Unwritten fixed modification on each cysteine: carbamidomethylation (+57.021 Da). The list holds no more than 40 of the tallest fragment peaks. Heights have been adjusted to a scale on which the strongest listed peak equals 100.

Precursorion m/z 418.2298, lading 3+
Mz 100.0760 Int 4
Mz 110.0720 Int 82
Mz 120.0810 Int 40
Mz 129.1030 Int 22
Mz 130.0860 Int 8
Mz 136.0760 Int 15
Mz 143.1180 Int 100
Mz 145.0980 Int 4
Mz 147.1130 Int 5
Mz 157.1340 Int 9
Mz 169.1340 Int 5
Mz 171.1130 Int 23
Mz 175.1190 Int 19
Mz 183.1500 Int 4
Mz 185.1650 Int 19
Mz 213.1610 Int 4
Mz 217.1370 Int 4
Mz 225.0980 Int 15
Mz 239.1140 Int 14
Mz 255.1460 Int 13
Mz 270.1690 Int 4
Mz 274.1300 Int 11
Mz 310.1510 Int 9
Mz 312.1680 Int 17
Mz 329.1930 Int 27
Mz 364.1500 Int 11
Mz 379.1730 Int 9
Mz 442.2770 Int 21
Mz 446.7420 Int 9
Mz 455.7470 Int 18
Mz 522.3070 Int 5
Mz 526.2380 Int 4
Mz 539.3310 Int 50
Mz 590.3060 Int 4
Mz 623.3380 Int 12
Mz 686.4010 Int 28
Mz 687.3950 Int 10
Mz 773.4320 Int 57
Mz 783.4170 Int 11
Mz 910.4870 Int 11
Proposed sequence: AVATHSFPLGPR
Confidence: very strong, 99%
Runners-up: none
Modified residues: none; Precursor mass error: -3.9 ppm; Matched intensity: 76%; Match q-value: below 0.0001; Organism: Neurospora crassa; Neutral mass: 1251.668 Da; Residues whose order the peaks leave open: A1-V2, A3-T4, G10-P11
Fragment ions: 110.07: imm H; 120.08: imm F; 143.12: a2; 171.11: b2; 175.12: y1; 225.10: int. HS; 239.11: int. TH; 255.15: y2-NH3; 270.17: y5^2; 310.15: int. ATH; 312.17: y3-NH3; 329.19: y3; 442.28: y4; 446.74: y8-H2O^2; 455.75: y8^2; 522.31: y5-NH3; 539.33: y5; 686.40: y6; 773.43: y7; 910.49: y8

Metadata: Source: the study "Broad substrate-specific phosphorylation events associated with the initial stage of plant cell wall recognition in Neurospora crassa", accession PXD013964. The sample derives from Neurospora crassa. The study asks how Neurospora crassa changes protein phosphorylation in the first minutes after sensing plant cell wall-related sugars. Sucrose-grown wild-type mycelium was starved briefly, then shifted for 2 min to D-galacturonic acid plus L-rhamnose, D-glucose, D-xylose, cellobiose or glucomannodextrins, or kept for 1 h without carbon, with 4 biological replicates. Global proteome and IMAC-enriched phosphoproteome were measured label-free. Proteins were proteolysed with trypsin. Data acquired on Q Exactive.